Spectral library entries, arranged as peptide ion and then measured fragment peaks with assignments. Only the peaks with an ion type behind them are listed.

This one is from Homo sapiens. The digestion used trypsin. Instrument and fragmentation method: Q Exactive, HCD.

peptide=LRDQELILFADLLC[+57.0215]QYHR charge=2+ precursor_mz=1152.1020
productMz: 101.072 | intensity: 10 | annotation: Imm-Q
productMz: 110.072 | intensity: 20 | annotation: Imm-H
productMz: 112.087 | intensity: 4 | annotation: Imm-R-NH3
productMz: 120.081 | intensity: 22 | annotation: Imm-F
productMz: 136.076 | intensity: 8 | annotation: Imm-Y
productMz: 158.093 | intensity: 8 | annotation: y1-NH3
productMz: 175.119 | intensity: 100 | annotation: y1
productMz: 253.165 | intensity: 32 | annotation: b2-NH3
productMz: 270.192 | intensity: 14 | annotation: b2
productMz: 289.096 | intensity: 7 | annotation: int. C[+57.0215]Q
productMz: 295.152 | intensity: 7 | annotation: y2-NH3
productMz: 312.178 | intensity: 14 | annotation: y2
productMz: 373.131 | intensity: 5 | annotation: int. DQE
productMz: 385.219 | intensity: 50 | annotation: b3
productMz: 475.244 | intensity: 8 | annotation: y3
productMz: 603.299 | intensity: 7 | annotation: y4
productMz: 614.320 | intensity: 9 | annotation: a5
productMz: 625.296 | intensity: 12 | annotation: b5-NH3
productMz: 642.316 | intensity: 21 | annotation: b5
productMz: 738.379 | intensity: 13 | annotation: b6-NH3
productMz: 755.409 | intensity: 9 | annotation: b6
productMz: 868.494 | intensity: 13 | annotation: b7
productMz: 972.474 | intensity: 4 | annotation: y7-NH3
productMz: 981.568 | intensity: 12 | annotation: b8
productMz: 989.496 | intensity: 85 | annotation: y7
productMz: 1104.516 | intensity: 8 | annotation: y8
productMz: 1143.096 | intensity: 12 | annotation: prec-H2O 2+
productMz: 1143.588 | intensity: 52 | annotation: prec-NH3 2+
productMz: 1175.564 | intensity: 17 | annotation: y9
productMz: 1314.699 | intensity: 74 | annotation: b11
productMz: 1322.609 | intensity: 13 | annotation: y10
productMz: 1435.701 | intensity: 18 | annotation: y11
productMz: 1548.788 | intensity: 8 | annotation: y12
productMz: 1661.874 | intensity: 13 | annotation: y13
productMz: 1918.957 | intensity: 8 | annotation: y15
productMz: 1992.007 | intensity: 7 | annotation: b16
productMz: 2129.076 | intensity: 15 | annotation: b17
Conf.: 0.99

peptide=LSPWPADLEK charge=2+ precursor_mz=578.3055
productMz: 102.055 | intensity: 5 | annotation: Imm-E
productMz: 129.102 | intensity: 19 | annotation: y1-H2O
productMz: 130.086 | intensity: 8 | annotation: y1-NH3
productMz: 147.112 | intensity: 10 | annotation: y1
productMz: 159.091 | intensity: 19 | annotation: Imm-W
productMz: 173.128 | intensity: 17 | annotation: a2
productMz: 183.113 | intensity: 14 | annotation: b2-H2O
productMz: 201.123 | intensity: 18 | annotation: b2
productMz: 276.156 | intensity: 3 | annotation: y2
productMz: 389.238 | intensity: 4 | annotation: y3
productMz: 397.206 | intensity: 10 | annotation: int. PADL
productMz: 478.247 | intensity: 9 | annotation: y8 2+
productMz: 504.268 | intensity: 4 | annotation: y4
productMz: 526.248 | intensity: 10 | annotation: int. PADLE
productMz: 654.352 | intensity: 3 | annotation: y6-H2O
productMz: 672.353 | intensity: 100 | annotation: y6
productMz: 858.435 | intensity: 8 | annotation: y7
productMz: 955.488 | intensity: 8 | annotation: y8
Conf.: 0.99

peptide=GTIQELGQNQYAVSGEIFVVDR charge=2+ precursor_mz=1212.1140
productMz: 101.071 | intensity: 21 | annotation: Imm-Q
productMz: 120.081 | intensity: 5 | annotation: Imm-F
productMz: 136.075 | intensity: 10 | annotation: Imm-Y
productMz: 158.093 | intensity: 6 | annotation: y1-NH3
productMz: 175.119 | intensity: 80 | annotation: y1
productMz: 242.149 | intensity: 30 | annotation: int. IQ
productMz: 243.109 | intensity: 5 | annotation: int. QN
productMz: 254.149 | intensity: 40 | annotation: b3-H2O
productMz: 258.107 | intensity: 27 | annotation: int. QE
productMz: 261.159 | intensity: 6 | annotation: int. IF
productMz: 272.161 | intensity: 5 | annotation: b3
productMz: 290.145 | intensity: 33 | annotation: y2
productMz: 371.195 | intensity: 27 | annotation: int. IQE
productMz: 372.192 | intensity: 6 | annotation: y3-NH3
productMz: 383.192 | intensity: 15 | annotation: b4-NH3
productMz: 389.214 | intensity: 62 | annotation: y3
productMz: 400.220 | intensity: 10 | annotation: b4
productMz: 428.213 | intensity: 14 | annotation: int. QELG
productMz: 488.283 | intensity: 27 | annotation: y4
productMz: 511.249 | intensity: 20 | annotation: b5-H2O
productMz: 529.264 | intensity: 19 | annotation: b5
productMz: 624.331 | intensity: 13 | annotation: b6-H2O
productMz: 635.353 | intensity: 48 | annotation: y5
productMz: 642.340 | intensity: 11 | annotation: b6
productMz: 748.435 | intensity: 30 | annotation: y6
productMz: 934.498 | intensity: 32 | annotation: y8
productMz: 1021.530 | intensity: 100 | annotation: y9
productMz: 1051.528 | intensity: 5 | annotation: b10-H2O
productMz: 1120.599 | intensity: 47 | annotation: y10
productMz: 1191.633 | intensity: 61 | annotation: y11
productMz: 1354.700 | intensity: 40 | annotation: y12
productMz: 1596.796 | intensity: 21 | annotation: y14
productMz: 1781.872 | intensity: 27 | annotation: y16
Conf.: 0.99

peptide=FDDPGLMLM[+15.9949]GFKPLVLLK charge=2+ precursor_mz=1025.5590
productMz: 120.081 | intensity: 77 | annotation: Imm-F
productMz: 129.102 | intensity: 67 | annotation: y1-H2O
productMz: 130.086 | intensity: 36 | annotation: y1-NH3
productMz: 147.113 | intensity: 82 | annotation: y1
productMz: 155.081 | intensity: 45 | annotation: int. PG
productMz: 183.149 | intensity: 20 | annotation: int. PL-CO
productMz: 211.144 | intensity: 39 | annotation: int. PL
productMz: 213.086 | intensity: 13 | annotation: int. DP
productMz: 213.160 | intensity: 11 | annotation: int. LV
productMz: 242.186 | intensity: 14 | annotation: y2-H2O
productMz: 260.196 | intensity: 72 | annotation: y2
productMz: 263.103 | intensity: 17 | annotation: b2
productMz: 268.165 | intensity: 62 | annotation: int. PGL
productMz: 270.108 | intensity: 32 | annotation: int. DPG
productMz: 310.212 | intensity: 56 | annotation: int. PLV
productMz: 373.280 | intensity: 59 | annotation: y3
productMz: 378.129 | intensity: 47 | annotation: b3
productMz: 383.191 | intensity: 11 | annotation: int. DPGL
productMz: 385.135 | intensity: 12 | annotation: int. DDPG
productMz: 399.204 | intensity: 21 | annotation: int. PGLM
productMz: 423.296 | intensity: 41 | annotation: int. PLVL
productMz: 472.348 | intensity: 24 | annotation: y4
productMz: 532.200 | intensity: 26 | annotation: b5
productMz: 536.380 | intensity: 20 | annotation: int. PLVLL
productMz: 617.290 | intensity: 12 | annotation: a6
productMz: 645.285 | intensity: 51 | annotation: b6
productMz: 659.326 | intensity: 13 | annotation: int. PGLMLM[+15.9949]
productMz: 682.486 | intensity: 100 | annotation: y6
productMz: 776.325 | intensity: 22 | annotation: b7
productMz: 804.997 | intensity: 50 | annotation: y15-CH4SO 2+
productMz: 810.576 | intensity: 29 | annotation: y7
productMz: 836.997 | intensity: 79 | annotation: y15 2+
productMz: 889.408 | intensity: 13 | annotation: b8
productMz: 957.646 | intensity: 11 | annotation: y8
productMz: 1014.668 | intensity: 69 | annotation: y9
productMz: 1097.707 | intensity: 22 | annotation: y10-CH4SO
productMz: 1161.704 | intensity: 17 | annotation: y10
productMz: 1210.791 | intensity: 18 | annotation: y11-CH4SO
productMz: 1274.782 | intensity: 15 | annotation: y11
productMz: 1341.827 | intensity: 30 | annotation: y12-CH4SO
productMz: 1405.826 | intensity: 24 | annotation: y12
Conf.: 0.90
Other candidates: FDDPGLM[+15.9949]LMGFKPLVLLK [0.05]